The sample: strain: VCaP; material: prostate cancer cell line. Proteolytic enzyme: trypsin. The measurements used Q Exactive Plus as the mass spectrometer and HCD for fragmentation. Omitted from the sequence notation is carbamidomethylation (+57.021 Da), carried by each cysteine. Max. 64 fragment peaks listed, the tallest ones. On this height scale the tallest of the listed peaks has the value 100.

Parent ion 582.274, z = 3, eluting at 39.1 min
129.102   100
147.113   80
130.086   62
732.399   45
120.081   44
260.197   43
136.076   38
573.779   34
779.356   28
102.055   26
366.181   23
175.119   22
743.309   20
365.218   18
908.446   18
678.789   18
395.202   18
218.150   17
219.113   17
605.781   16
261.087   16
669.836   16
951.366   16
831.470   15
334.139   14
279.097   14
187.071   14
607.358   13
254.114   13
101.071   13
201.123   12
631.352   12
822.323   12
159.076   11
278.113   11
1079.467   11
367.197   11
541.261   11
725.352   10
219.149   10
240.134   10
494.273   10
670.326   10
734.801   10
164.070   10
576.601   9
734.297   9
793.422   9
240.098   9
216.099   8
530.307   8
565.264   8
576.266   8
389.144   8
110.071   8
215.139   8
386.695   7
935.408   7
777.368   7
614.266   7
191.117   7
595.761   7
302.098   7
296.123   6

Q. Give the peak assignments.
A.
m/z 147.113: y1 +K
m/z 260.197: y2 +I
m/z 541.261: y8++
m/z 605.781: y9++ +E
m/z 669.836: y10++ +K
m/z 777.368: y12++ +SQ
m/z 279.097: b2 +(fo)-YS
m/z 614.266: b9++
m/z 678.789: b10++ +E
m/z 743.309: b11++ +E
m/z 129.102: y1-H2O
m/z 130.086: y1-NH3
m/z 725.352: y11-NH3++
m/z 261.087: b2-H2O
m/z 389.144: b3-H2O
m/z 734.297: b11-H2O++
m/z 734.801: b11-NH3++
m/z 164.070: a1
m/z 576.266: prec-H2O+++
m/z 576.601: prec-NH3+++
m/z 101.071: Q immonium
m/z 102.055: E immonium
m/z 136.076: Y immonium

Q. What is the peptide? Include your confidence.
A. {"(fo)-YSQKEDRYEEEIK": 0.85}

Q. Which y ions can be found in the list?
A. y1, y2, y8, y9, y10 and y12.

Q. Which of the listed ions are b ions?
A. b2, b9, b10 and b11.